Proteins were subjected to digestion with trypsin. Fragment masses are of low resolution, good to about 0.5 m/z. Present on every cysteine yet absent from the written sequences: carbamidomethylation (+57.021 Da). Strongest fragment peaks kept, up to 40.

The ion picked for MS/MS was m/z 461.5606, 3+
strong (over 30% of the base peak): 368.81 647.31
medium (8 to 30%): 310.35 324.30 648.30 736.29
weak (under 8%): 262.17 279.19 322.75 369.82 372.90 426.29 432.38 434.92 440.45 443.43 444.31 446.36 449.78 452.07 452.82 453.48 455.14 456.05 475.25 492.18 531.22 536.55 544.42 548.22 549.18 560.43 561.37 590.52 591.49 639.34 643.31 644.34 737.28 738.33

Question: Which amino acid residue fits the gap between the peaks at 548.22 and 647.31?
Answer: A difference of 99.09 is observed; it matches valine (V), residue mass 99.07.

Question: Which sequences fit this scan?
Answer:
1. YRDIVPFDDSR - 99%

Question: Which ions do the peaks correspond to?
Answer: 368.81 is y6^2, 647.31 is b5, 736.29 is y6, 324.30 is b5^2, 648.30 is b5 13C, 548.22 is b4, 446.36 is b7^2, 737.28 is y6 13C, 372.90 is b6^2, 531.22 is b4-NH3, 492.18 is y4, 639.34 is y5, 549.18 is b4 13C

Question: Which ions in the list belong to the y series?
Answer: y4, y5 and y6.

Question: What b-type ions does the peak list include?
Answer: b4, b5, b6 and b7.

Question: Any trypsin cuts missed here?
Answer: Total missed: 1 (after R2).